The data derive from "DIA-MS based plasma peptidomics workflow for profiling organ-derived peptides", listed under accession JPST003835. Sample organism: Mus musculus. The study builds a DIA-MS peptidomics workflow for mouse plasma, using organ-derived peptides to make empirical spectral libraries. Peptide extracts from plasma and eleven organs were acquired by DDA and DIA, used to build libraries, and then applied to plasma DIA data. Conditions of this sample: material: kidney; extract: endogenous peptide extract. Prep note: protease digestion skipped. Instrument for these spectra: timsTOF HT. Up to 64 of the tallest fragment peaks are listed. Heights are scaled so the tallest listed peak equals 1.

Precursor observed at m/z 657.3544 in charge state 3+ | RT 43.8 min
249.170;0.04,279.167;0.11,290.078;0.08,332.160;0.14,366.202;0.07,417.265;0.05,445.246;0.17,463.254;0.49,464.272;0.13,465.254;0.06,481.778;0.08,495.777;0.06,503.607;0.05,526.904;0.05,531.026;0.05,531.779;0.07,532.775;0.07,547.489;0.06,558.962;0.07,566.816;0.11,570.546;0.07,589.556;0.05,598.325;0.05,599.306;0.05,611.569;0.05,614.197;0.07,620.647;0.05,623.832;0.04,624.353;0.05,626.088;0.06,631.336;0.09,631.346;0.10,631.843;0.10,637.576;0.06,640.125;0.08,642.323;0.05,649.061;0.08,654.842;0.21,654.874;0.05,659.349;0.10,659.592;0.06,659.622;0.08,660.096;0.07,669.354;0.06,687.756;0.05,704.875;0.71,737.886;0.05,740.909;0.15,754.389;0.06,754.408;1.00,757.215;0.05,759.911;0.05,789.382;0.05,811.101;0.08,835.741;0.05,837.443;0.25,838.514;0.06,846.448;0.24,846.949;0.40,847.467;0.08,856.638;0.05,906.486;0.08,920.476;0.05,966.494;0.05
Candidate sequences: {"AKPFVPNVHAAEFVPSFL": "probable"}
Calculated mass: 1969.0462 Da; Precursor error: -2.4 ppm; Bonds covered: 8 of 17; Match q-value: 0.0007; Protein: Eukaryotic peptide chain release factor GTP-binding subunit ERF3A (Gspt1, Q8R050); Position in protein: 73-90
Peak labels: 754.408 is b14^2; 704.875 is b13^2; 463.254 is y4; 846.949 is b16^2+i; 837.443 is y15^2; 846.448 is b16^2; 445.246 is y4-H2O; 332.160 is internal PSF; 279.167 is y2; 566.816 is b11^2; 631.843 is b12^2+i; 631.336 is b12^2; 366.202 is y3; 495.777 is b9^2